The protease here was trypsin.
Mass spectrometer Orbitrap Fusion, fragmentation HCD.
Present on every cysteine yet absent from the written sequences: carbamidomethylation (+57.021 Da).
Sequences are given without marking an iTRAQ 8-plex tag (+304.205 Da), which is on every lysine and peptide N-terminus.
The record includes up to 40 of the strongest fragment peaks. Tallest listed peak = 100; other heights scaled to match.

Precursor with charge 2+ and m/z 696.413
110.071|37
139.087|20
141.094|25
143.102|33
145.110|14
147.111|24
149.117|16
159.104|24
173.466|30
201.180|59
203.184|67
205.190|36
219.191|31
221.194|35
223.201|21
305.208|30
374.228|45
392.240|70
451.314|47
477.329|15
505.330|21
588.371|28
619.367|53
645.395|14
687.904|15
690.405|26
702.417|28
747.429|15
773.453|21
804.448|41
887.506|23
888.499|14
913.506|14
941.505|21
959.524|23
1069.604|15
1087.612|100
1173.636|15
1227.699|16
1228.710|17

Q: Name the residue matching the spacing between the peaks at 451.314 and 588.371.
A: Subtraction gives 137.057, which matches the residue mass of histidine (H) (137.059).

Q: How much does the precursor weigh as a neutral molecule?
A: M = (m/z − 1.00728) × 2 = 1390.811 Da.

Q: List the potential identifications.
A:
1) SINAGGHK	0.99

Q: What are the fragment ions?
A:
mz,ion
392.240,b1
619.367,b3
451.314,y1
804.448,b6
110.071,imm(H)
588.371,y2
702.417,y4
690.405,b4
941.505,b7
505.330,b2
773.453,y5
687.904,precursor-NH3++
477.329,a2
747.429,b5
913.506,a7
645.395,y3

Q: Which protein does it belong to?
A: Non-selective voltage-gated ion channel VDAC2 (VDAC2, Q9MZ15), residues 278 to 285; the same sequence is also encoded elsewhere (other genes: 3).

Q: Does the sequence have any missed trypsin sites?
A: No, none.

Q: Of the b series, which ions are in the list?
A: b1, b2, b3, b4, b5, b6 and b7.

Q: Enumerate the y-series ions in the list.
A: y1, y2, y3, y4 and y5.